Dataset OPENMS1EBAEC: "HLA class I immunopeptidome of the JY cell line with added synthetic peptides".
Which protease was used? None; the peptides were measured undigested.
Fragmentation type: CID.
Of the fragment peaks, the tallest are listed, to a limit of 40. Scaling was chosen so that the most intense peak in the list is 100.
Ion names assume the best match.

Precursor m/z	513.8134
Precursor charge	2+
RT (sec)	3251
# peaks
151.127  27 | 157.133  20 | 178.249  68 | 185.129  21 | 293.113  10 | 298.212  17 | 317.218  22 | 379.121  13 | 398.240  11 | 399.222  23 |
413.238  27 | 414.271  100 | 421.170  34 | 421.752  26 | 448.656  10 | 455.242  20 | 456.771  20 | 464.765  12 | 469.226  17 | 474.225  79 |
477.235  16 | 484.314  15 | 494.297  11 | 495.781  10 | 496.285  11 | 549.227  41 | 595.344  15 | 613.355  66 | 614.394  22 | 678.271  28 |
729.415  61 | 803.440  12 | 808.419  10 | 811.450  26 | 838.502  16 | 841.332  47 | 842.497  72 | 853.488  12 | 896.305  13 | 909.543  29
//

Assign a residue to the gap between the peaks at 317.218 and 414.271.
That is a gap of 97.053, so it matches proline (P) (residue mass 97.053).

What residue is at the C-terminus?
V (valine).

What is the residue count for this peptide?
Its length is 10 residues.

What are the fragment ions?
157.133: a2
185.129: b2
298.212: b3
317.218: y3
398.240: int TPKA
413.238: b4
414.271: y4
421.752: y8^2+
494.297: b5-H2O
595.344: b6-H2O
613.355: b6
729.415: y7
838.502: b8
842.497: y8
909.543: b9

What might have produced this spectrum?
ALLDVTPKAV (very strong, 99%)

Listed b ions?
b2, b3, b4, b6, b8 and b9.

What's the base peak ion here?
m/z 414.271 is y4: the last 4 residues (PKAV), charge 1+.

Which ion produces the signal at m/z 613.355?
Ion b6 is the peak at m/z 613.355: the first 6 residues (ALLDVT), charge 1+.

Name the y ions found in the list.
y3, y4, y7 and y8.